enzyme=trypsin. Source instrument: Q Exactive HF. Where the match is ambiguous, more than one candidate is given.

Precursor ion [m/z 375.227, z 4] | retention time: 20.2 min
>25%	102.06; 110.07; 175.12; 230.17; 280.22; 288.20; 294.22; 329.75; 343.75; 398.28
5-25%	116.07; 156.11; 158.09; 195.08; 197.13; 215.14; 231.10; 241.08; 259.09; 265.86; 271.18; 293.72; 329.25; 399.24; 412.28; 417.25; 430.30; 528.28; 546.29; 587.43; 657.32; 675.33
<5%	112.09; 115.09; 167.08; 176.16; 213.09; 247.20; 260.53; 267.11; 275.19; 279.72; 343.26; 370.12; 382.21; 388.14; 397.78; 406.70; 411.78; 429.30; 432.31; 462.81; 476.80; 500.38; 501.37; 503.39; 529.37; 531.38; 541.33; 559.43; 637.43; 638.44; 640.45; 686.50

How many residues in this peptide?
8 amino acid residues.

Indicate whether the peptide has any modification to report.
Yes. Modification entry: a TMT 6/10/11-plex tag on the N-terminus and a TMT 6/10/11-plex tag on K1.

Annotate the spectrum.
175.12: y1
288.20: y2
417.25: y3
546.29: y4
675.33: y5
406.70: y6 2+
587.43: b1
294.22: b1 2+
686.50: b2
343.75: b2 2+
412.28: b3 2+
275.19: b3 3+
476.80: b4 2+
541.33: b5 2+
158.09: y1-NH3
271.18: y2-NH3
399.24: y3-H2O
528.28: y4-H2O
657.32: y5-H2O
559.43: a1
231.10: int EE-CO
241.08: int EE-H2O
259.09: int EE
267.11: int HE
370.12: int EEE-H2O
388.14: int EEE
102.06: immonium E
110.07: immonium H
112.09: immonium R-NH3
230.17: intact tag

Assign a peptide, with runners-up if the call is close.
[TMT6plex]-K[TMT6plex]VHEEEIR
P(correct): 99%

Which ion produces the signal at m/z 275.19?
What appears at m/z 275.19 is b3 3+, namely the first 3 residues (KVH), charge 3+.

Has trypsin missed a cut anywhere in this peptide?
1 skipped, after K1.

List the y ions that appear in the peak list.
y1, y2, y3, y4, y5 and y6.

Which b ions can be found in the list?
b1, b2, b3, b4 and b5.